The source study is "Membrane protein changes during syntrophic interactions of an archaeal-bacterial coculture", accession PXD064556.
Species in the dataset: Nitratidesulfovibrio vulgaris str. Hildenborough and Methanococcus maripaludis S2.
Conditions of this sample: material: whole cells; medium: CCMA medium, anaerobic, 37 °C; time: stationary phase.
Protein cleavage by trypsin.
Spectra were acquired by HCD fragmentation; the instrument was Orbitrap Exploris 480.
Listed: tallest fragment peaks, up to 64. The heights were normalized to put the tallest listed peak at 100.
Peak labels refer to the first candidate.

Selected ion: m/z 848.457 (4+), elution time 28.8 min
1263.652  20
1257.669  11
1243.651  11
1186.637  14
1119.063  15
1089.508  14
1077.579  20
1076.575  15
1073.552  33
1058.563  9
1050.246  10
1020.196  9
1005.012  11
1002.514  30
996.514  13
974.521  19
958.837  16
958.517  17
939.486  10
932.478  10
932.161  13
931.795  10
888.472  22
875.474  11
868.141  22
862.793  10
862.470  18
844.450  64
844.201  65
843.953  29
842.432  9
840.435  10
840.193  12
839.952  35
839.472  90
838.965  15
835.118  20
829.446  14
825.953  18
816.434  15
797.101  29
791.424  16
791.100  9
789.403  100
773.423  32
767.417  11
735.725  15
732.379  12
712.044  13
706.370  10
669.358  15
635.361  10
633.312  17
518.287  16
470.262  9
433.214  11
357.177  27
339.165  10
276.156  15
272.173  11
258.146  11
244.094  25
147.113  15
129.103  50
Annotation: 129.103: y1-H2O, 147.113: y1, 244.094: b2, 258.146: y2-H2O, 276.156: y2, 339.165: b3-H2O, 357.177: b3, 470.262: b4, 518.287: y4, 633.312: y5, 635.361: b11(2+), 669.358: b17(3+), 712.044: b18(3+), 732.379: y6, 735.725: b19(3+), 773.423: b20(3+), 789.403: y7, 797.101: b21(3+), 825.953: y15(2+), 835.118: b22(3+), 843.953: precursor-H2O(4+), 844.201: precursor-NH3(4+), 844.450: precursor-NH3(4+) isotope, 868.141: b23(3+), 888.472: y8, 939.486: b16(2+), 958.517: b26(3+), 974.521: y26(3+), 1002.514: y9, 1005.012: y18(2+), 1058.563: b18-H2O(2+), 1073.552: y10, 1119.063: y20(2+), 1186.637: y11, 1243.651: b22-NH3(2+), 1257.669: y12
Putative peptide: ENLLKVESLKDLNEDHKQALANVGVDIEEK
Match confidence: almost certain
PTMs: none | Molecular formula: C146H244N40O52 | Monoisotopic mass: 3389.7678 Da | Intensity explained: 65% | Protein match: SUF system FeS cluster assembly SufBD core domain-containing protein (MMP1169, Q6LY24) | Protein's organism: Methanococcus maripaludis | Precursor neutral mass: 3389.799 Da | Order not fixed by the main ion series: E1-N2, K5-K10, N13-D15, I27-E28